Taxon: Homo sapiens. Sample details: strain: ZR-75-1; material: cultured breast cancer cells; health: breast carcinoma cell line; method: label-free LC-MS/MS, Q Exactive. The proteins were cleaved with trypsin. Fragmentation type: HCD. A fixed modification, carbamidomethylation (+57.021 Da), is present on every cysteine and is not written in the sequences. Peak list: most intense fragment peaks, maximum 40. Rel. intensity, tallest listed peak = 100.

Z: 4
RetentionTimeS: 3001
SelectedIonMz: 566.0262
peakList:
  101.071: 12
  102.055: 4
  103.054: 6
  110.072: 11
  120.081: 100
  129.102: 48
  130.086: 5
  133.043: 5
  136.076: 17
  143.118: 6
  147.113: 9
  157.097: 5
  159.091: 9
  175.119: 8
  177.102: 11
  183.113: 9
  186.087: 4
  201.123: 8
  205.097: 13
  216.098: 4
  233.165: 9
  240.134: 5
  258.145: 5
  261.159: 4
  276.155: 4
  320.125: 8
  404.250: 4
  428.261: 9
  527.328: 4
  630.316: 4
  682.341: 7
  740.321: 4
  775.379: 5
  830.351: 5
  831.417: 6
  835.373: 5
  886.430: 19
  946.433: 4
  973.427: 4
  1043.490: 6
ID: FGVQSERQDSAAVGFDYKEK
P(correct): 90%
Also possible: -
Monoisotopic mass: 2260.0760 Da | Protein match: Src substrate cortactin (CTTN, Q14247) | Taxon: Homo sapiens | Residues the ladder does not order: F1-G2, V3-V13, G14-F15, D16-Y17
Matched peaks: 101.071 = immonium Q; 102.055 = immonium E; 120.081 = immonium F; 129.102 = y1-H2O+; 130.086 = y1-NH3+; 136.076 = immonium Y; 147.113 = y1+; 157.097 = internal GV; 177.102 = a2+; 205.097 = b2+; 216.098 = internal QS; 258.145 = y2-H2O+; 276.155 = y2+; 320.125 = internal GFD; 404.250 = y3+; 682.341 = y5+; 886.430 = y7+